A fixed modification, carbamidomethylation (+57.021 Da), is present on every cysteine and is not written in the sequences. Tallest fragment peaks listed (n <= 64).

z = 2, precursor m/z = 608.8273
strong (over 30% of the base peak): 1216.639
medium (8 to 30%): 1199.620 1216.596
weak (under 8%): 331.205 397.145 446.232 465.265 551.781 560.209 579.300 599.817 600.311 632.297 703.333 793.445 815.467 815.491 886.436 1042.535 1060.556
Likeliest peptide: RPFLAGEDGVR
Confidence in the match: 0.99
Elemental formula: C53H85N17O16
Calculated mass: 1215.6360 Da
Precursor mass error: +3.3 ppm
Share of listed intensity explained: 79%
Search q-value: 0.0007
Species: Caulobacter vibrioides
Stretches of unproven order: R1-L4, G6-E7, G9-V10
Peak assignments:
y3+ 331.205
y4+ 446.232
y6+ 632.297
y7+ 703.333
b8+ 886.436
b10+ 1042.535
precursor-H2O++ 599.817
precursor-NH3++ 600.311
precursor+ 1216.639

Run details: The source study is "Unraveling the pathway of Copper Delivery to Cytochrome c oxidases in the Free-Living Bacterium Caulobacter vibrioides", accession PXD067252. The origin of the sample is Caulobacter vibrioides NA1000. Sample details: strain: NA1000; material: whole cells. Protein digestion was performed with trypsin. Acquired on timsTOF Pro.